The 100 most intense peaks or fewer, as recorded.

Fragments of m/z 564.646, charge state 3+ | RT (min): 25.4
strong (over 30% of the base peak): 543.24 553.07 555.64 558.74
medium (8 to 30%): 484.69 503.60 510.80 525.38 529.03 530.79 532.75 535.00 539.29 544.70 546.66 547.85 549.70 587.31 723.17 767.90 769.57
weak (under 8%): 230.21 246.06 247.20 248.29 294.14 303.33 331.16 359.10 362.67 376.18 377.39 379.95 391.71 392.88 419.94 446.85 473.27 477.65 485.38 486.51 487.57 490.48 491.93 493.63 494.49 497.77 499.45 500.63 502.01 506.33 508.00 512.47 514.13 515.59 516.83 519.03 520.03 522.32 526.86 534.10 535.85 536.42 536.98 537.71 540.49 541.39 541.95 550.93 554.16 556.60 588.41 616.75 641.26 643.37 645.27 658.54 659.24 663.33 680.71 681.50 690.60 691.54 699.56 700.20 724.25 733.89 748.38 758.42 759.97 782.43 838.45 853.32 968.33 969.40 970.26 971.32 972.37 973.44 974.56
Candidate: (tmt)-STLNHADHPNK(tmt) [good, 95%]
Calculated monoisotopic mass: 1690.9157 Da
Explained intensity: 16%
Bond coverage: 5 of 10
Protein's organism: Mus musculus
Residues whose order the peaks leave open: S1-N4, A6-D7, P9-N10
Annotation: b8^2 = 553.07, p-18^3 = 558.74, y3 = 587.31, b8-17^2 or b8-18^2 = 544.70, b7^2 = 484.69, y1 = 376.18, y3 13C = 588.41, b5 = 782.43, b4 = 645.27

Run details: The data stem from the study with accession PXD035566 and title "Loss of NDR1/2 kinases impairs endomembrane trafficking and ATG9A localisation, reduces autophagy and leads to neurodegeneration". Species sampled: Mus musculus. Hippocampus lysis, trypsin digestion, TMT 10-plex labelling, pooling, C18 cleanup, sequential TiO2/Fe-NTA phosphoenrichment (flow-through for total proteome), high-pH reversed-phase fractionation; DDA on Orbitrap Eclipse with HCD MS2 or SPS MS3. Experimental condition: strain: C57BL/6J background; material: hippocampus; time: postnatal day 20; extract: total proteome (phospho-enrichment flow-through), high-pH reversed-phase fraction; tmt mix: 5 control and 5 Ndr1/2 double knockout hippocampi; fraction: high-pH fraction 4. Digestion: trypsin. MS/MS on Orbitrap Eclipse, fragmentation by CID. Fragment m/z values are accurate only to about 0.5.